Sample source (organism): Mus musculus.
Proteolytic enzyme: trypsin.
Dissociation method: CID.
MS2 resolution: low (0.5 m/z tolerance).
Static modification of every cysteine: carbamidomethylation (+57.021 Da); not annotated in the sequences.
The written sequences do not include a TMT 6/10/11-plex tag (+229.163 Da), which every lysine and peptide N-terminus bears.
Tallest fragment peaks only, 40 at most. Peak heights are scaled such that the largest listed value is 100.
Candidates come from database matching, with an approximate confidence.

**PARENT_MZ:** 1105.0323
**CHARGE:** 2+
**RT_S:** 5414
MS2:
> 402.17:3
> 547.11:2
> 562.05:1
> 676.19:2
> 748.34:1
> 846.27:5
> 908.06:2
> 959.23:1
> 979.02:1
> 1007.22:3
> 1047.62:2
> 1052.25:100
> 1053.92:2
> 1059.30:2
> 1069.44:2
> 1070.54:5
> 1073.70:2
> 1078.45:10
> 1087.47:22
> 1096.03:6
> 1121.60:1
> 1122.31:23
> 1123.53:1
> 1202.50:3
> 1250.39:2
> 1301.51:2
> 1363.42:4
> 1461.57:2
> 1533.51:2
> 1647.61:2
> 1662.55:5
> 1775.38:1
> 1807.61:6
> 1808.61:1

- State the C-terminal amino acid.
  R, that is, arginine.

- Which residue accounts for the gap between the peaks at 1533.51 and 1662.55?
  Gap 129.04: glutamate (E), residue mass 129.04.

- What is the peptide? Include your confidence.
  GDCWCVDQLGLELTGTR
Confidence: high, 99%
Could also be: none

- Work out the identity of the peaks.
  b2 at 402.17 | y5 at 547.11 | b3 at 562.05 | y6 at 676.19 | y8 at 846.27 | b5 at 908.06 | b6 at 1007.22 | y10-H2O at 1069.44 | y10-NH3 at 1070.54 | y10 at 1087.47 | prec-H2O++ at 1096.03 | b7 at 1122.31 | y11 at 1202.50 | b8 at 1250.39 | y12 at 1301.51 | b9 at 1363.42 | y13 at 1461.57 | b11 at 1533.51 | y14 at 1647.61 | b12 at 1662.55 | y15 at 1807.61 | y15 M+1 at 1808.61

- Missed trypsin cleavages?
  No missed sites.

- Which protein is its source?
  Testican-2 (Spock2, Q9ER58), residues 352 to 368.

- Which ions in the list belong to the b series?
  b2, b3, b5, b6, b7, b8, b9, b11 and b12.